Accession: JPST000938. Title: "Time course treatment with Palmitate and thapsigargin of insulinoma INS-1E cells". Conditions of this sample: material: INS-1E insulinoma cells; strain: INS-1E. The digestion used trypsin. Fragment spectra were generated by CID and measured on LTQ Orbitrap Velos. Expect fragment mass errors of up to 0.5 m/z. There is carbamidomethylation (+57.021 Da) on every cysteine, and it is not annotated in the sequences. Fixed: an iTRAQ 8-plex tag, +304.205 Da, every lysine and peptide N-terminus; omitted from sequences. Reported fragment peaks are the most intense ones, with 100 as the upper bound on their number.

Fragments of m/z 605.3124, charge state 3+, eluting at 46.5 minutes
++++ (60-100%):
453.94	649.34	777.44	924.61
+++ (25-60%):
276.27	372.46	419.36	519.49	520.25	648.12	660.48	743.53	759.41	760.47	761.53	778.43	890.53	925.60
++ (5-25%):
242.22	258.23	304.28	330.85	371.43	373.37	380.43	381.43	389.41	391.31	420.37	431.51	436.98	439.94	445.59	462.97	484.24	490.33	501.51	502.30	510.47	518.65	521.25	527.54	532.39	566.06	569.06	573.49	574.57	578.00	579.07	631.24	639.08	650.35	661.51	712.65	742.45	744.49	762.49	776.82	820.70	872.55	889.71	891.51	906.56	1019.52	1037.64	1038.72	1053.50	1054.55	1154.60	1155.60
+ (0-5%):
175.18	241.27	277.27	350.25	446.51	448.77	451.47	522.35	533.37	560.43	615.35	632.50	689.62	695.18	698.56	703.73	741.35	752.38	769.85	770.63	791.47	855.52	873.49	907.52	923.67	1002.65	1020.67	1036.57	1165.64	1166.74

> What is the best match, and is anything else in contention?
1) NLQTYLQEEDTR (confidence 0.99)

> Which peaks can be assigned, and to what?
175.18 y1+
258.23 y2-H2O+
276.27 y2+
380.43 y6-H2O++
389.41 y6++
391.31 y3+
419.36 b1+
420.37 b1+ M+1
462.97 b5++
502.30 y4-H2O+
510.47 b6-H2O++
519.49 b6++
520.25 y4+
521.25 y4+ M+1
527.54 y8++
532.39 b2+
533.37 b2+ M+1
578.00 y9++
632.50 a3+
639.08 b8-H2O++
648.12 b8++
649.34 y5+
650.35 y5+ M+1
660.48 b3+
661.51 b3+ M+1
698.56 y11++
712.65 b9++
743.53 b4-H2O+
759.41 y6-H2O+
761.53 b4+
762.49 b4+ M+1
777.44 y6+
778.43 y6+ M+1
820.70 b11++
890.53 y7+
891.51 y7+ M+1
906.56 b5-H2O+
924.61 b5+
925.60 b5+ M+1
1036.57 y8-NH3+
1037.64 b6+
1038.72 b6+ M+1
1053.50 y8+
1054.55 y8+ M+1
1154.60 y9+
1155.60 y9+ M+1
1165.64 b7+
1166.74 b7+ M+1

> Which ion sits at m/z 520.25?
Assignment for m/z 520.25: y4+, i.e. the last 4 residues (EDTR), charge 1+.

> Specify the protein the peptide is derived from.
Nipped-B protein (Nipbl, A0A0G2K0J4, Rattus norvegicus), residues 2230 to 2241.